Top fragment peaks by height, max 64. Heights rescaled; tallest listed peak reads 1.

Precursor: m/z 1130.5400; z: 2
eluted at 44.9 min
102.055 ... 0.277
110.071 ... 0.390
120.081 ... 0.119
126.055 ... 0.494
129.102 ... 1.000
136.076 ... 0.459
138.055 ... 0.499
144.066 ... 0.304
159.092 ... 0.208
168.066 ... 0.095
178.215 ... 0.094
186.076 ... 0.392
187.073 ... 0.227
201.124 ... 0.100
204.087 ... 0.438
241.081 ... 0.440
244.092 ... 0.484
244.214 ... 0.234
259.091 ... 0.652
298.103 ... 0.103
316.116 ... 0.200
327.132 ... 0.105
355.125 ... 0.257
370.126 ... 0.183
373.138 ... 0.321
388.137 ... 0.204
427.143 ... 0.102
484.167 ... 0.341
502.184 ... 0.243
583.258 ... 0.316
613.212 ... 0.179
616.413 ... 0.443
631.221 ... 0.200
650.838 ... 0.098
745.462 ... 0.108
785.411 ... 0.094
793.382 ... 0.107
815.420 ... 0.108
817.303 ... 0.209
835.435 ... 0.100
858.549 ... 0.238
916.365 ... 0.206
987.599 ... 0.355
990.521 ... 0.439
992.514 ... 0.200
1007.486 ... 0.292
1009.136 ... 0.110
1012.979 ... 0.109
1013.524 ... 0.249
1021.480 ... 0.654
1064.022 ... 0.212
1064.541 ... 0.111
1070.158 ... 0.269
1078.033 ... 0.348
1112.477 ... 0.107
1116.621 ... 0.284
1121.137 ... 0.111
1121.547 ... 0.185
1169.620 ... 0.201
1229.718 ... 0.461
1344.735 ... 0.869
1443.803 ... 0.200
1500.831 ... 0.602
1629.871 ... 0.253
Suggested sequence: GGEEEEEGVDLEELERKIIS (99%)
PTMs: none; Chemical formula: C94H154N24O40; Explained intensity: 54%; Bonds covered: 15 of 19; Measured neutral mass: 2259.065 Da
Fragment ions: 1344.735 [y11], 1021.480 [b18²⁺], 259.091 [int EE], 1500.831 [y13], 244.092 [b3], 1229.718 [y10], 616.413 [y5], 241.081 [int EE-H2O], 987.599 [y8], 1078.033 [b19²⁺], 484.167 [b5-H2O], 373.138 [b4], 1116.621 [y9], 102.055 [imm(E)], 355.125 [b4-H2O], 1629.871 [y14], 502.184 [b5], 858.549 [y7], 187.073 [int GE], 916.365 [b9], 388.137 [int EEE], 316.116 [int GEE], 631.221 [b6], 1443.803 [y12], 1121.547 [parent-H2O²⁺], 370.126 [int EEE-H2O], 613.212 [b6-H2O], 1012.979 [b18-NH3²⁺], 745.462 [y6], 298.103 [int GEE-H2O], 201.124 [y2-H2O]

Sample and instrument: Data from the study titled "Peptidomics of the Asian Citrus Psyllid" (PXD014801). The sample under study is from Diaphorina citri. Protease treatment was omitted before the peptides were measured. The mass spectrometer was Orbitrap Fusion Lumos.